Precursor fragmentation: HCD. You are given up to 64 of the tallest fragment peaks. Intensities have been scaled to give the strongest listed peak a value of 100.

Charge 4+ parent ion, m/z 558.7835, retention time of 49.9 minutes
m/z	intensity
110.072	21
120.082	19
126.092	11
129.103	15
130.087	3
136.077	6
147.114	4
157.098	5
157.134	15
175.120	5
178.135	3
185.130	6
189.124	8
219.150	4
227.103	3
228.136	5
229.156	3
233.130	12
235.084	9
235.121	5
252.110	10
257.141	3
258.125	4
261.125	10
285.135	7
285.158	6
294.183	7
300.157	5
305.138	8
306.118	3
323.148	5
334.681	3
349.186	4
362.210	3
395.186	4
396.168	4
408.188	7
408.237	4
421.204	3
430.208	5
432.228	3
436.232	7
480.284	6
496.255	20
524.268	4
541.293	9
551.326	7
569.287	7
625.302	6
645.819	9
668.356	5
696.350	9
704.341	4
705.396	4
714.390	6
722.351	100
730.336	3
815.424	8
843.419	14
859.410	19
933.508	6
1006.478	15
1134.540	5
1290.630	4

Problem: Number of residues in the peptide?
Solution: Length: 19 residues.

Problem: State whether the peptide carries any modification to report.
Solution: No.

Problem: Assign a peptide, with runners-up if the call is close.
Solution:
1. LANHPYFVGVQFHPEFSSR: almost certain

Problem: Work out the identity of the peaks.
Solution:
m/z 110.072: imm(H)
m/z 120.082: imm(F)
m/z 129.103: internal-VG-CO
m/z 136.077: imm(Y)
m/z 157.098: internal-VG
m/z 157.134: a2
m/z 175.120: y1
m/z 185.130: b2
m/z 227.103: internal-PE
m/z 228.136: internal-VQ
m/z 233.130: internal-PY-CO
m/z 235.121: internal-HP
m/z 252.110: internal-NH
m/z 257.141: internal-FH-CO
m/z 261.125: internal-PY
m/z 285.135: internal-FH
m/z 285.158: internal-GVQ
m/z 323.148: internal-ANH
m/z 349.186: y3
m/z 408.237: a4
m/z 421.204: y7-H2O^2
m/z 430.208: y7^2
m/z 432.228: internal-GVQF
m/z 436.232: b4
m/z 496.255: y4
m/z 625.302: y5
m/z 645.819: y11^2
m/z 668.356: a6
m/z 696.350: b6
m/z 704.341: y6-H2O
m/z 722.351: y6
m/z 815.424: a7
m/z 843.419: b7
m/z 859.410: y7
m/z 1006.478: y8
m/z 1134.540: y9
m/z 1290.630: y11

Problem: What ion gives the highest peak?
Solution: m/z 722.351 is assigned as y6, that is, the last 6 residues (PEFSSR), charge 1+.

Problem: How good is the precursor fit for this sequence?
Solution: Referenced to the computed m/z of 558.7801, the error is +6.1 ppm.